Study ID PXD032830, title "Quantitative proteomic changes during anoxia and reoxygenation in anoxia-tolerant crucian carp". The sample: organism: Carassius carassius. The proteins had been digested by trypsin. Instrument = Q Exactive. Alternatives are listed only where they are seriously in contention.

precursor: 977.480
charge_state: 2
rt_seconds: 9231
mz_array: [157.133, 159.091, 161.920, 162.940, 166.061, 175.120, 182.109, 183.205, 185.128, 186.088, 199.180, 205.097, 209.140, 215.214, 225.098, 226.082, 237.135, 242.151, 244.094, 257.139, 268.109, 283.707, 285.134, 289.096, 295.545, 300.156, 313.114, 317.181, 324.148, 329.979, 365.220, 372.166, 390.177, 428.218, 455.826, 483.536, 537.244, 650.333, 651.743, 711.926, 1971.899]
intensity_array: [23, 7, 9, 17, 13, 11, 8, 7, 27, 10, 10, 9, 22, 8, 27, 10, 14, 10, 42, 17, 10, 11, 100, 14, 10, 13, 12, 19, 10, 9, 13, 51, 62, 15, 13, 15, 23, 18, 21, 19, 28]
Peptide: LADQC[+57.0215]TGLQGFLIFHSF (90%)
Modified residues: carbamidomethylation on C5; Monoisotopic mass: 1952.9455 Da; Matched intensity: 30%; Neutral mass: 1952.945 Da
Fragment matches: 390.177 [y3]; 537.244 [y4]; 650.333 [y5]; 185.128 [b2]; 300.156 [b3]; 428.218 [b4]; 372.166 [y3-H2O]; 157.133 [a2]